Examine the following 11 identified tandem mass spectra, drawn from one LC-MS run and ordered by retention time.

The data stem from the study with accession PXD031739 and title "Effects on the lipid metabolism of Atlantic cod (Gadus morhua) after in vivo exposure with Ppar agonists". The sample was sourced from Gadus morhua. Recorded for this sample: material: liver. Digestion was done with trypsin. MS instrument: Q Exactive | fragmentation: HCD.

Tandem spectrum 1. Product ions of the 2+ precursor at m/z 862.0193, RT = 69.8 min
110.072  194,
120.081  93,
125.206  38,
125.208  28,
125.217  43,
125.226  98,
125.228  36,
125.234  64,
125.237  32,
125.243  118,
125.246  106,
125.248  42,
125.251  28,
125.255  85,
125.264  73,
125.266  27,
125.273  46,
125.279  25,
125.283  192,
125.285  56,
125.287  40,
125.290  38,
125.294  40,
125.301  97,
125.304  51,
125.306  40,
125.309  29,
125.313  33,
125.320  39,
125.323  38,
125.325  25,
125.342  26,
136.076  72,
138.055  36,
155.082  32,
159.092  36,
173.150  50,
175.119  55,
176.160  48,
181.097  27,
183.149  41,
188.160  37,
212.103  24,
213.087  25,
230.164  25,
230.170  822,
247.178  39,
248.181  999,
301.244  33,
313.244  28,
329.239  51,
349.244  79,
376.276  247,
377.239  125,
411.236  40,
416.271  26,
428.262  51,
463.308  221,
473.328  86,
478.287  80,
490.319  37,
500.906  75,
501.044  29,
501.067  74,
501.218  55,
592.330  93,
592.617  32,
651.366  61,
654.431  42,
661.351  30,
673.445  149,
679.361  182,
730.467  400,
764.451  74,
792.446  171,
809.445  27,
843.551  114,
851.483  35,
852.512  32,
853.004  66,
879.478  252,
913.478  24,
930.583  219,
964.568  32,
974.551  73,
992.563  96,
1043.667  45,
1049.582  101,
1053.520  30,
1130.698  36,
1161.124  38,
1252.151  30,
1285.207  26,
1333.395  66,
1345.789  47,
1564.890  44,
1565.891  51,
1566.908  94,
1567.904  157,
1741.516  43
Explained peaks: 376.276 (y1), 463.308 (y2), 673.445 (y4), 730.467 (y5), 843.551 (y6), 930.583 (y7), 1043.667 (y8), 1130.698 (y9), 1345.789 (y11), 377.239 (b1), 478.287 (b2), 592.330 (b3), 679.361 (b4), 792.446 (b5), 879.478 (b6), 992.563 (b7), 1049.582 (b8), 661.351 (b4-H2O), 974.551 (b7-H2O), 349.244 (a1), 651.366 (a4), 764.451 (a5), 851.483 (a6), 964.568 (a7), 852.512 (precursor-H2O²⁺), 853.004 (precursor-NH3²⁺), 120.081 (imm F), 230.170 (tag ion)
Hits: {"[TMT6plex]-FTNSISIGPISK[TMT6plex] with an M+1 precursor": "99%"}
Matched intensity: 46%

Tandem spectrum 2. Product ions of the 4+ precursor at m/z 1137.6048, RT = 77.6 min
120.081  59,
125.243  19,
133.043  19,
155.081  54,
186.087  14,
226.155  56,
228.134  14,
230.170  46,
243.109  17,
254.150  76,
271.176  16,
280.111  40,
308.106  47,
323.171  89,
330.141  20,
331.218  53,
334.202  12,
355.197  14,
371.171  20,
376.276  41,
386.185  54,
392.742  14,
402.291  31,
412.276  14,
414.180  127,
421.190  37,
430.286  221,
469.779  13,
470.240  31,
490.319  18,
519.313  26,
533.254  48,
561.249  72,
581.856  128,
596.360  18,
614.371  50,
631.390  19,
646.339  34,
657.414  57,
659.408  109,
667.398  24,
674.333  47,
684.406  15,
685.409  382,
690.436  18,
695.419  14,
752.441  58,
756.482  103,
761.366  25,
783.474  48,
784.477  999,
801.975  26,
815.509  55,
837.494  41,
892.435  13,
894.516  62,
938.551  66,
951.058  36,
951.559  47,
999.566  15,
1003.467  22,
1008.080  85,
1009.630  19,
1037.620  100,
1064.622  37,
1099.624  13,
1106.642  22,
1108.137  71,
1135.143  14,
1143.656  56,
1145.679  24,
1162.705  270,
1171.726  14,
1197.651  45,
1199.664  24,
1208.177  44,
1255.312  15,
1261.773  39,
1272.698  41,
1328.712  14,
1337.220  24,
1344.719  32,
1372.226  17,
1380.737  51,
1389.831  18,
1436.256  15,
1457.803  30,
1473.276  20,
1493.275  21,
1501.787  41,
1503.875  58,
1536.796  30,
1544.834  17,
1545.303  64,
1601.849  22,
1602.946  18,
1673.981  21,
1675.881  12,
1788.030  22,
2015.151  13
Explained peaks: 376.276 (y1), 659.408 (y3), 815.509 (y4), 1162.705 (y7), 581.856 (y7²⁺), 1261.773 (y8), 631.390 (y8²⁺), 1389.831 (y9), 695.419 (y9²⁺), 1503.875 (y10), 752.441 (y10²⁺), 1602.946 (y11), 801.975 (y11²⁺), 1673.981 (y12), 837.494 (y12²⁺), 1788.030 (y13), 894.516 (y13²⁺), 951.058 (y14²⁺), 2015.151 (y15), 1008.080 (y15²⁺), 1064.622 (y16²⁺), 1108.137 (y17²⁺), 1143.656 (y18²⁺), 1208.177 (y19²⁺), 1272.698 (y20²⁺), 1337.220 (y21²⁺), 1380.737 (y22²⁺), 1473.276 (y24²⁺), 1501.787 (y25²⁺), 1545.303 (y26²⁺), 331.218 (b1), 430.286 (b2), 614.371 (b4), 685.409 (b5), 784.477 (b6), 938.551 (b8), 1037.620 (b9), 1197.651 (b10), 1344.719 (b11), 1457.803 (b12), 1544.834 (b13), 1601.849 (b14), 1145.679 (y7-NH3), 999.566 (y15-NH3²⁺), 1099.624 (y17-NH3²⁺), 1135.143 (y18-NH3²⁺), 1199.664 (y19-NH3²⁺), 1328.712 (y21-NH3²⁺), 1372.226 (y22-NH3²⁺), 1436.256 (y23-NH3²⁺), 1493.275 (y25-NH3²⁺), 1536.796 (y26-NH3²⁺), 412.276 (b2-H2O), 596.360 (b4-H2O), 667.398 (b5-H2O), 402.291 (a2), 657.414 (a5), 756.482 (a6), 1009.630 (a9), 155.081 (int PG), 186.087 (int GQ), 228.134 (int LN), 243.109 (int NQ), 254.150 (int VPG), 280.111 (int C[Carbamidomethyl]F-CO), 308.106 (int C[Carbamidomethyl]F), 330.141 (int SGGQ), 355.197 (int VPSA), 414.180 (int PGVC[Carbamidomethyl]), 421.190 (int C[Carbamidomethyl]FL), 561.249 (int PGVC[Carbamidomethyl]F), 674.333 (int PGVC[Carbamidomethyl]FL), 120.081 (imm F), 133.043 (imm C(cam)), 230.170 (tag ion), 951.559 (y14²⁺ M+1)
Hits: {"[TMT6plex]-TVPSAVPGVC[Carbamidomethyl]FLSGGQSEEEASLNLNAVNQVPLHRPWK[TMT6plex] with an M+1 precursor": "99%"}
Matched intensity: 88%

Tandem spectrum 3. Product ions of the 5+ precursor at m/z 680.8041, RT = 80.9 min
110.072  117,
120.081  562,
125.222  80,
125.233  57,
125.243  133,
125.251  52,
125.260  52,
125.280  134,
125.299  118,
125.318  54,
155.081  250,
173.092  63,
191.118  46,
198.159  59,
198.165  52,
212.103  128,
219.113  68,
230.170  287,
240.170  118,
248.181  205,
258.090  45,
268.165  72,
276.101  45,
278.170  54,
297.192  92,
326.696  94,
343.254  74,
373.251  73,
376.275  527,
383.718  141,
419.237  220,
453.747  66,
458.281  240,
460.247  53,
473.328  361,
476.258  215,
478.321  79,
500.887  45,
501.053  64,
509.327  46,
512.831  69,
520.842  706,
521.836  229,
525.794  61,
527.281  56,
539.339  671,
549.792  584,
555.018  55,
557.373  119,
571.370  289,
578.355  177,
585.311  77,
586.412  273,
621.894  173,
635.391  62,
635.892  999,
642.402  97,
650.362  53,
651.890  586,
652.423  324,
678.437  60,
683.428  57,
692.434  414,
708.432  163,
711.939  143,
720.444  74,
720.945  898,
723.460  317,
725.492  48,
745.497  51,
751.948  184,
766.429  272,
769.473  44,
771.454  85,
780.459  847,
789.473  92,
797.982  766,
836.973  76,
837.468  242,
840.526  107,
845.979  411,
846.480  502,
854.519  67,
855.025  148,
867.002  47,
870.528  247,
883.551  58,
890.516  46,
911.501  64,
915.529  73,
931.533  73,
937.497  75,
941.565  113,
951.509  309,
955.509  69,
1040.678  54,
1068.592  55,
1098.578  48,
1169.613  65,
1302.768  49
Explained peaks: 376.275 (y1), 586.412 (y3), 1040.678 (y7), 520.842 (y7²⁺), 578.355 (y8²⁺), 1302.768 (y9), 651.890 (y9²⁺), 708.432 (y10²⁺), 751.948 (y11²⁺), 780.459 (y12²⁺), 845.979 (y13²⁺), 745.497 (b3), 373.251 (b3²⁺), 478.321 (b5²⁺), 521.836 (b6²⁺), 571.370 (b7²⁺), 635.892 (b8²⁺), 692.434 (b9²⁺), 720.945 (b10²⁺), 769.473 (b11²⁺), 797.982 (b12²⁺), 854.519 (b13²⁺), 725.492 (y4-NH3), 771.454 (y12-H2O²⁺), 836.973 (y13-H2O²⁺), 837.468 (y13-NH3²⁺), 512.831 (b6-H2O²⁺), 683.428 (b9-H2O²⁺), 711.939 (b10-H2O²⁺), 789.473 (b12-NH3²⁺), 155.081 (int GP), 212.103 (int GPG), 258.090 (int MGS-H2O), 268.165 (int LGP), 276.101 (int MGS), 120.081 (imm F), 230.170 (tag ion), 846.480 (y13²⁺ M+1), 855.025 (b13²⁺ M+1)
Hits: {"[TMT6plex]-TGK[TMT6plex]PLSVELGPGIMGSIFDGIQRPLK[TMT6plex] with an M+2 precursor": "98%"}
Matched intensity: 58%

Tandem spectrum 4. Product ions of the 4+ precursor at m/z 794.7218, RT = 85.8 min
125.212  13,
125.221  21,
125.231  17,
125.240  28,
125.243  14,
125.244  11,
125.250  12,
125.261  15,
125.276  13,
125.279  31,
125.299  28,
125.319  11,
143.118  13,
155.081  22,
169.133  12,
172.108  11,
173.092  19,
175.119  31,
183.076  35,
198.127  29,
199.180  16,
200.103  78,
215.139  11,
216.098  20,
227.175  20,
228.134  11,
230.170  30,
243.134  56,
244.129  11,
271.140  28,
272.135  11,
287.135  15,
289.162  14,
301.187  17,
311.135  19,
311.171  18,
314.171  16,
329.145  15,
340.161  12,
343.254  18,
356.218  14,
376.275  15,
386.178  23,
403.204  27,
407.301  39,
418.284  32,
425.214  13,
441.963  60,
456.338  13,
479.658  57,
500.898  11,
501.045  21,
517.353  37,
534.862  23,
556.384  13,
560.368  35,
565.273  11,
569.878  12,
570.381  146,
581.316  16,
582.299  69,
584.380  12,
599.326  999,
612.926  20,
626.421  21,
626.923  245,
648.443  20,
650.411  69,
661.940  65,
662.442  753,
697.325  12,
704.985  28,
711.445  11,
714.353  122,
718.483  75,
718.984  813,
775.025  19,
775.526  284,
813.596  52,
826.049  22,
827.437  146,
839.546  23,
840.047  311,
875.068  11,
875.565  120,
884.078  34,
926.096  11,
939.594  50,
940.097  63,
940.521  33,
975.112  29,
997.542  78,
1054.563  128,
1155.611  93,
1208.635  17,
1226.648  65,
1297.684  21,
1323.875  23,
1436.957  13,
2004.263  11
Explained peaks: 175.119 (y1), 289.162 (y2), 403.204 (y3), 599.326 (y5), 714.353 (y6), 827.437 (y7), 940.521 (y8), 997.542 (y9), 1054.563 (y10), 1155.611 (y11), 1226.648 (y12), 1297.684 (y13), 343.254 (b1), 456.338 (b2), 813.596 (b3), 407.301 (b3²⁺), 534.862 (b6²⁺), 570.381 (b7²⁺), 626.923 (b8²⁺), 1323.875 (b9), 662.442 (b9²⁺), 1436.957 (b10), 718.984 (b10²⁺), 775.526 (b11²⁺), 840.047 (b12²⁺), 875.565 (b13²⁺), 939.594 (b14²⁺), 975.112 (b15²⁺), 272.135 (y2-NH3), 386.178 (y3-NH3), 582.299 (y5-NH3), 697.325 (y6-NH3), 1208.635 (y12-H2O), 155.081 (int PG), 172.108 (int AQ-CO), 173.092 (int TA), 199.180 (int LL-CO), 200.103 (int AQ), 215.139 (int LE-CO), 216.098 (int TGG), 227.175 (int LL), 228.134 (int GGI), 243.134 (int LE), 244.129 (int AAT), 271.140 (int AQA), 287.135 (int ATGG), 311.135 (int EAQ-H2O), 311.171 (int PVN), 314.171 (int LEA), 329.145 (int EAQ), 356.218 (int LLE), 425.214 (int PVNN), 230.170 (tag ion), 940.097 (b14²⁺ M+1)
Hits: {"[TMT6plex]-LLK[TMT6plex]PGTALALLEAQAATGGILDPVNNR with an M+1 precursor": "99%"}
Matched intensity: 83%

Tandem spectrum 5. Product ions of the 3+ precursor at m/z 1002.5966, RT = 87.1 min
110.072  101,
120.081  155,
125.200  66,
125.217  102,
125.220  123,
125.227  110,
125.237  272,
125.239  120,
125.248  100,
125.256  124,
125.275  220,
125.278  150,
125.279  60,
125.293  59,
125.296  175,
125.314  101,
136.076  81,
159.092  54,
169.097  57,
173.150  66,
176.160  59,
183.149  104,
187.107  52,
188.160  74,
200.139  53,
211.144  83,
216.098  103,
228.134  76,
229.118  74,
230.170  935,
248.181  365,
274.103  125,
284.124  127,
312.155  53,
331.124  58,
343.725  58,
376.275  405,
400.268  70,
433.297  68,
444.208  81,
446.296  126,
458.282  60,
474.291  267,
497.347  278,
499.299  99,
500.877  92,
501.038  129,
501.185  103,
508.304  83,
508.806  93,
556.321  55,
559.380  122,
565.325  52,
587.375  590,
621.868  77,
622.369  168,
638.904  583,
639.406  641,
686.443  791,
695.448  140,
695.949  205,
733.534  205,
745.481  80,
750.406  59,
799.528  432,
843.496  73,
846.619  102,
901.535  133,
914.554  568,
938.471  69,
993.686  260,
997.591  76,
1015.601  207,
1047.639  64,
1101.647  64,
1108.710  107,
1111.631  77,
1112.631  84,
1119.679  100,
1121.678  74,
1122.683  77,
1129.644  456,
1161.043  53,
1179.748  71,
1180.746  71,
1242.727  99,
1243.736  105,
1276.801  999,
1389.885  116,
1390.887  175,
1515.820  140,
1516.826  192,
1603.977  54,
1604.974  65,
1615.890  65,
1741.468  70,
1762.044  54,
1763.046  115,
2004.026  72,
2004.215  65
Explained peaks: 376.275 (y1), 733.534 (y2), 846.619 (y3), 993.686 (y4), 497.347 (y4²⁺), 1108.710 (y5), 1179.748 (y6), 1276.801 (y7), 638.904 (y7²⁺), 1389.885 (y8), 695.448 (y8²⁺), 1603.977 (y10), 1762.044 (y12), 474.291 (b2), 587.375 (b3), 686.443 (b4), 799.528 (b5), 914.554 (b6), 1015.601 (b7), 1129.644 (b8), 1242.727 (b9), 1515.820 (b12), 997.591 (b7-H2O), 1111.631 (b8-H2O), 446.296 (a2), 559.380 (a3), 1101.647 (a8), 169.097 (int PA), 183.149 (int LP-CO), 200.139 (int NI-CO), 211.144 (int LP), 216.098 (int TN), 228.134 (int NI), 229.118 (int LD), 274.103 (int SAD), 284.124 (int PAD), 331.124 (int DTN), 444.208 (int LDTN), 901.535 (int PADFLK[TMT6plex]), 120.081 (imm F), 230.170 (tag ion), 639.406 (y7²⁺ M+1), 695.949 (y8²⁺ M+1), 1112.631 (b8-H2O M+1), 1180.746 (y6 M+1), 1243.736 (b9 M+1), 1390.887 (y8 M+1), 1516.826 (b12 M+1), 1604.974 (y10 M+1), 1763.046 (y12 M+1)
Hits: {"[TMT6plex]-PFIVLDTNISADVLPADFLK[TMT6plex]K[TMT6plex] with an M+2 precursor": "99%"}
Matched intensity: 70%

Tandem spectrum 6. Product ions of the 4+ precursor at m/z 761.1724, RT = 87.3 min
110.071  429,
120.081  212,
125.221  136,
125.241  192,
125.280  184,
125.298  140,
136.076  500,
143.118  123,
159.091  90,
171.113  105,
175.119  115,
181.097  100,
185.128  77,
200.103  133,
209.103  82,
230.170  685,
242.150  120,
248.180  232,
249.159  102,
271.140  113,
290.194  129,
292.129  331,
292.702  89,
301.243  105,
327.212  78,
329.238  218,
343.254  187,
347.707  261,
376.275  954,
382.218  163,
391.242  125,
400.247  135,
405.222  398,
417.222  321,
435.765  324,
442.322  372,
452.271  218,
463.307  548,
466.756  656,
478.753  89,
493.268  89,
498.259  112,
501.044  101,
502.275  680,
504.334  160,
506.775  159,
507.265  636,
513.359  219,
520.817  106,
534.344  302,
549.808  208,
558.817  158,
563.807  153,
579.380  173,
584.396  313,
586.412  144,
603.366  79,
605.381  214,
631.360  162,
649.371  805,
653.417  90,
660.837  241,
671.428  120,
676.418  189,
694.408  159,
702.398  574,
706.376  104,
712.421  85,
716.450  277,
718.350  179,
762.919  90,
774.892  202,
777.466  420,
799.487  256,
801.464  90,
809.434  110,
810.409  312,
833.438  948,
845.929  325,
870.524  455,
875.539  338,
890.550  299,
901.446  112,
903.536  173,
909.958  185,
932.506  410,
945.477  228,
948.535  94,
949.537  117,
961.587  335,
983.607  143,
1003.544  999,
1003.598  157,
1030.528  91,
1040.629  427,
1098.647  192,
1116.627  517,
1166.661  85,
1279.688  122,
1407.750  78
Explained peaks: 376.275 (y1), 504.334 (y2), 605.381 (y3), 676.418 (y4), 777.466 (y5), 890.550 (y6), 961.587 (y7), 1098.647 (y8), 329.238 (b1), 442.322 (b2), 579.380 (b3), 290.194 (b3²⁺), 694.408 (b4), 347.707 (b4²⁺), 809.434 (b5), 405.222 (b5²⁺), 478.753 (b6²⁺), 507.265 (b7²⁺), 563.807 (b8²⁺), 706.376 (b11²⁺), 762.919 (b12²⁺), 498.259 (b7-H2O²⁺), 301.243 (a1), 110.071 (imm H), 120.081 (imm F), 230.170 (tag ion)
Hits: {"[TMT6plex]-VIHDN[Deamidated]FGIVEGLMSTVHAITATQK[TMT6plex] with an M+1 precursor": "90%"}
Matched intensity: 29%

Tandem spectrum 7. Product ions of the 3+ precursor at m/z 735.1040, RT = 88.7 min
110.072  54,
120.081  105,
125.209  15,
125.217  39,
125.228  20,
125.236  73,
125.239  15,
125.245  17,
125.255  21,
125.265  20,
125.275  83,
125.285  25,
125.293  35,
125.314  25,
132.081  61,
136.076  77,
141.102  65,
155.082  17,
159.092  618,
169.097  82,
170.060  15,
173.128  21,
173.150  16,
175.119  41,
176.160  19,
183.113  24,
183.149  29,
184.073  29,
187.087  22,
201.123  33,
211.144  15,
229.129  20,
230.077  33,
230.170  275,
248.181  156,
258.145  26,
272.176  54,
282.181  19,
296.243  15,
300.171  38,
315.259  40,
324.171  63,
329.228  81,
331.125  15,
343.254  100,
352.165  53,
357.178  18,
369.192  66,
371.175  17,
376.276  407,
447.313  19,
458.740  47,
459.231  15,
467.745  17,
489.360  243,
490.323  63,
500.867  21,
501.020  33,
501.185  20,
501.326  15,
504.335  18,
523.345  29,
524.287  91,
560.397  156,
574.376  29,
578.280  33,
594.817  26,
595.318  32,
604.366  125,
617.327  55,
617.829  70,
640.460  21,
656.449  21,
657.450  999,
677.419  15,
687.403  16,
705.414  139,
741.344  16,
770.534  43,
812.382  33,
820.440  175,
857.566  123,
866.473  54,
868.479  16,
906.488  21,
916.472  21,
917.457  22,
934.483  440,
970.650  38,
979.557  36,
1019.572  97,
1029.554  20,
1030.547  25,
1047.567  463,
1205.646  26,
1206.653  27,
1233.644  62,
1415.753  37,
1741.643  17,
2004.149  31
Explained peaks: 376.276 (y1), 489.360 (y2), 560.397 (y3), 657.450 (y4), 329.228 (y4²⁺), 770.534 (y5), 857.566 (y6), 970.650 (y7), 343.254 (b1), 490.323 (b2), 604.366 (b3), 705.414 (b4), 820.440 (b5), 934.483 (b6), 1047.567 (b7), 1233.644 (b8), 687.403 (b4-H2O), 916.472 (b6-H2O), 917.457 (b6-NH3), 1029.554 (b7-H2O), 1030.547 (b7-NH3), 1415.753 (b10-H2O), 315.259 (a1), 677.419 (a4), 906.488 (a6), 1019.572 (a7), 1205.646 (a8), 141.102 (int PA-CO), 169.097 (int PA), 173.128 (int IS-CO), 183.113 (int IS-H2O), 183.149 (int LP-CO), 201.123 (int IS), 211.144 (int LP), 230.077 (int N[Deamidated]N), 272.176 (int LW-CO), 282.181 (int LPA), 300.171 (int LW), 331.125 (int NTN[Deamidated]), 120.081 (imm F), 159.092 (imm W), 230.170 (tag ion), 1206.653 (a8 M+1)
Hits: {"[TMT6plex]-IFNTN[Deamidated]NLWISLPAIK[TMT6plex]": "98%"}
Matched intensity: 73%

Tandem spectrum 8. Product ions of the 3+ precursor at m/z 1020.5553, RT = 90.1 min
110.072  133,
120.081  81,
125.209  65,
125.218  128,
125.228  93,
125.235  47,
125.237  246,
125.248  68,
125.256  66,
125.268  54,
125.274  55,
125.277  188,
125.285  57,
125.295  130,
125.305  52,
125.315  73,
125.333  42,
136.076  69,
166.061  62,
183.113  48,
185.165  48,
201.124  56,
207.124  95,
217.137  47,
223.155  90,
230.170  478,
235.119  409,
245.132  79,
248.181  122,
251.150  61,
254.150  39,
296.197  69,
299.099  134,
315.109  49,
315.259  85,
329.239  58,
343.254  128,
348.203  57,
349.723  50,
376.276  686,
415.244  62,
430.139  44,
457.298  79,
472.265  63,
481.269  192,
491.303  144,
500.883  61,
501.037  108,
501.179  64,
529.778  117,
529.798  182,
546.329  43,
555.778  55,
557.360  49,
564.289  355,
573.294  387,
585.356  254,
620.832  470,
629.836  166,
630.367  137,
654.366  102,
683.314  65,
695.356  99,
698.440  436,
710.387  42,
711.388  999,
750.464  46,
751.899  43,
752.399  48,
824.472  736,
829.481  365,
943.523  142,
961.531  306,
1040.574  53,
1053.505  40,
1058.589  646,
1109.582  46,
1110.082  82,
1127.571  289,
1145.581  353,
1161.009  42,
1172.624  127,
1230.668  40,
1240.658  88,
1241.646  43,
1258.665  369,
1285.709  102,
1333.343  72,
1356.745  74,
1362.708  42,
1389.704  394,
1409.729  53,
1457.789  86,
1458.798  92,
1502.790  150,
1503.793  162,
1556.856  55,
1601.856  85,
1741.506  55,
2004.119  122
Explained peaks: 376.276 (y1), 491.303 (y2), 654.366 (y3), 711.388 (y4), 824.472 (y5), 961.531 (y6), 481.269 (y6²⁺), 1058.589 (y7), 529.798 (y7²⁺), 1172.624 (y8), 1285.709 (y9), 1356.745 (y10), 1457.789 (y11), 1556.856 (y12), 343.254 (b1), 457.298 (b2), 585.356 (b3), 698.440 (b4), 829.481 (b5), 943.523 (b6), 1145.581 (b8), 1258.665 (b9), 1389.704 (b10), 1502.790 (b11), 1601.856 (b12), 472.265 (y6-H2O²⁺), 1040.574 (y7-H2O), 1127.571 (b8-H2O), 1240.658 (b9-H2O), 1241.646 (b9-NH3), 1109.582 (b18-NH3²⁺), 315.259 (a1), 557.360 (a3), 1230.668 (a9), 183.113 (int SL-H2O), 201.124 (int SL), 207.124 (int PH-CO), 217.137 (int LM-CO), 223.155 (int HI-CO), 235.119 (int PH), 245.132 (int LM), 251.150 (int HI), 348.203 (int PHI), 683.314 (int PHIGYD), 110.072 (imm H), 136.076 (imm Y), 230.170 (tag ion), 1110.082 (b18-NH3²⁺ M+1), 1458.798 (y11 M+1), 1503.793 (b11 M+1)
Hits: {"[TMT6plex]-INQLMNDSLMLVTALNPHIGYDK[TMT6plex] with an M+1 precursor": "99%"}
Matched intensity: 67%

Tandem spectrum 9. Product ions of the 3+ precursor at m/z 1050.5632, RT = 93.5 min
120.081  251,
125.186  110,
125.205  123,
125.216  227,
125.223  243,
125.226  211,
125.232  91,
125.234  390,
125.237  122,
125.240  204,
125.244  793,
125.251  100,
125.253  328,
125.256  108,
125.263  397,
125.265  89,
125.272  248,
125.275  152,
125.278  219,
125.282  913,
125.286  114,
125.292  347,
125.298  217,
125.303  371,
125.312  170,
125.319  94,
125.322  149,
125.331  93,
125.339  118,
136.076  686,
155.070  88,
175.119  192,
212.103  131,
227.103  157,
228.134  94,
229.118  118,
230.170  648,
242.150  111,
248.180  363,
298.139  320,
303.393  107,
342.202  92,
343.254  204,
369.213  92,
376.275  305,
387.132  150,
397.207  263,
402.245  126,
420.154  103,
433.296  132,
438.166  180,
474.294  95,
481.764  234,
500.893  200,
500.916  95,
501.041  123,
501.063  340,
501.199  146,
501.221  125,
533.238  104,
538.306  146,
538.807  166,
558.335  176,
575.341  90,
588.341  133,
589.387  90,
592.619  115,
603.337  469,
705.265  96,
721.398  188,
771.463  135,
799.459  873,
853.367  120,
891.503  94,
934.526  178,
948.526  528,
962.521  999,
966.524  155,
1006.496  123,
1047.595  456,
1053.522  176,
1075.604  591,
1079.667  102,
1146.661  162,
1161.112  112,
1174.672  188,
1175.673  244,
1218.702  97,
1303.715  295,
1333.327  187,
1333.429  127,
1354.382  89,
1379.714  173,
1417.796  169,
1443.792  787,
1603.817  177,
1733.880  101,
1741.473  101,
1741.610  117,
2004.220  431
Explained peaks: 175.119 (y1), 402.245 (y3), 558.335 (y5), 721.398 (y6), 891.503 (y8), 948.526 (y9), 1047.595 (y10), 1146.661 (y11), 1443.792 (y14), 1603.817 (y15), 343.254 (b1), 474.294 (b2), 603.337 (b3), 799.459 (b5), 962.521 (b6), 1075.604 (b7), 1174.672 (b8), 1303.715 (b9), 575.341 (a3), 771.463 (a5), 934.526 (a6), 228.134 (int GGI), 298.139 (int PEA), 342.202 (int LVE), 387.132 (int C[Carbamidomethyl]PE), 397.207 (int PEAV), 136.076 (imm Y), 230.170 (tag ion), 1175.673 (b8 M+1)
Hits: {"[TMT6plex]-LMEPVYLVEIQC[Carbamidomethyl]PEAVVGGIYGVLNR with an M+2 precursor": "90%", "[TMT6plex]-LMEPVYLVEIQ[Deamidated]C[Carbamidomethyl]PEAVVGGIYGVLNR with an M+1 precursor": "10%"}
The extra dalton could be deamidation or an isotope peak.
Matched intensity: 42%

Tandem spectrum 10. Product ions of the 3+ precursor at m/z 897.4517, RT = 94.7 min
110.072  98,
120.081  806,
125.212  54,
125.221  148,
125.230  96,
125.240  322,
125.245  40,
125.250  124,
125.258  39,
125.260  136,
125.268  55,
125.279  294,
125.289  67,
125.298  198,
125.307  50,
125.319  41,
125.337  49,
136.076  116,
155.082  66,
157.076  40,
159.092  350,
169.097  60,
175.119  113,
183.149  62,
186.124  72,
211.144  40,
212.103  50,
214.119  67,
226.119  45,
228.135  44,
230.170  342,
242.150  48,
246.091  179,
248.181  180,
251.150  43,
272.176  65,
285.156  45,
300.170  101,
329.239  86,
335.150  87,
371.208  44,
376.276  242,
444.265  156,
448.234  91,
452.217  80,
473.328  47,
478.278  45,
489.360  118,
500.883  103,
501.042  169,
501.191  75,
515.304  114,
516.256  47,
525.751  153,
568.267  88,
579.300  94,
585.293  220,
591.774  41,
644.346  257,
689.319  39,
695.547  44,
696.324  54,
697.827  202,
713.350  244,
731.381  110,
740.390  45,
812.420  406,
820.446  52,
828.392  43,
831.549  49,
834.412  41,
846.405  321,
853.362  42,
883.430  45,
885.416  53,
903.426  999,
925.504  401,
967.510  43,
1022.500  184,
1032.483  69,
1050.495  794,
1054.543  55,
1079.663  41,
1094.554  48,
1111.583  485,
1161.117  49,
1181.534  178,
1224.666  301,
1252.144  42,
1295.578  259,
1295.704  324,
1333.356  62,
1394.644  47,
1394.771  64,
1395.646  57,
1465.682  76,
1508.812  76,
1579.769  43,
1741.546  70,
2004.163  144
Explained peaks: 175.119 (y1), 335.150 (y2), 448.234 (y3), 585.293 (y4), 713.350 (y5), 812.420 (y6), 925.504 (y7), 1111.583 (y8), 1224.666 (y9), 1295.704 (y10), 1394.771 (y11), 1508.812 (y12), 329.239 (b1), 444.265 (b2), 515.304 (b3), 644.346 (b4), 731.381 (b5), 846.405 (b6), 903.426 (b7), 1050.495 (b8), 1181.534 (b9), 1295.578 (b10), 1394.644 (b11), 1465.682 (b12), 568.267 (y4-NH3), 696.324 (y5-NH3), 1094.554 (y8-NH3), 828.392 (b6-H2O), 885.416 (b7-H2O), 1032.483 (b8-H2O), 1022.500 (a8), 186.124 (int NV-CO), 214.119 (int NV), 228.135 (int VQ), 246.091 (int MN), 251.150 (int HL), 272.176 (int LW-CO), 285.156 (int NVA), 300.170 (int LW), 371.208 (int ALW), 478.278 (int LVQH), 110.072 (imm H), 120.081 (imm F), 159.092 (imm W), 230.170 (tag ion), 1395.646 (b11 M+1)
Hits: {"[TMT6plex]-VDAESDGFMNVALWLVQHLC[Carbamidomethyl]R with an M+1 precursor": "99%"}
Matched intensity: 66%

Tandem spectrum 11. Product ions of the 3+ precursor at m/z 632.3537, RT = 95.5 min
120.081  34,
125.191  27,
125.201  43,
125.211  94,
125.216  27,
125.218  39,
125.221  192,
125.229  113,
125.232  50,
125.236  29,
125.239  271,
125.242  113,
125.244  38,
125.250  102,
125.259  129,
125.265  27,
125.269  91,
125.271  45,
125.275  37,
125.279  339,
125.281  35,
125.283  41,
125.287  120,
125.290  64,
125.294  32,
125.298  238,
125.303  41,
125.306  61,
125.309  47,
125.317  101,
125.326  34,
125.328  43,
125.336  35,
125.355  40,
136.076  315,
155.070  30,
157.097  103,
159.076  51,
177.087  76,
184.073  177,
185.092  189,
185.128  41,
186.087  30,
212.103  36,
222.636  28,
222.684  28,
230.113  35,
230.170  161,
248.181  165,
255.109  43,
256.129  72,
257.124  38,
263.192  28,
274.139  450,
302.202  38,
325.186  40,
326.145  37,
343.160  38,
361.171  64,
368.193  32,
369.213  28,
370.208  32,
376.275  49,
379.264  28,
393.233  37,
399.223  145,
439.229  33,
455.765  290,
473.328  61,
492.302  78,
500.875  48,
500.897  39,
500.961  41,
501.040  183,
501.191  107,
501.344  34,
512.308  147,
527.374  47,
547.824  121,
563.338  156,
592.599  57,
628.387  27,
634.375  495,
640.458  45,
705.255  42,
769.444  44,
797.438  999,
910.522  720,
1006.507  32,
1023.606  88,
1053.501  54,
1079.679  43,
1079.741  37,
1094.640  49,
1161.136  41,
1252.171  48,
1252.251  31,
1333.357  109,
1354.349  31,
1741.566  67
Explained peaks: 177.087 (y2), 274.139 (y3), 361.171 (y4), 393.233 (b1), 492.302 (b2), 563.338 (b3), 634.375 (b4), 797.438 (b5), 910.522 (b6), 1023.606 (b7), 1094.640 (b8), 159.076 (y2-H2O), 256.129 (y3-H2O), 343.160 (y4-H2O), 769.444 (a5), 186.087 (int GGA), 212.103 (int AAS-H2O), 230.113 (int AAS), 257.124 (int GGAA), 136.076 (imm Y), 230.170 (tag ion)
Hits: {"[TMT6plex]-YVAAYLLAALGGAASPSA": "99%"}
Matched intensity: 41%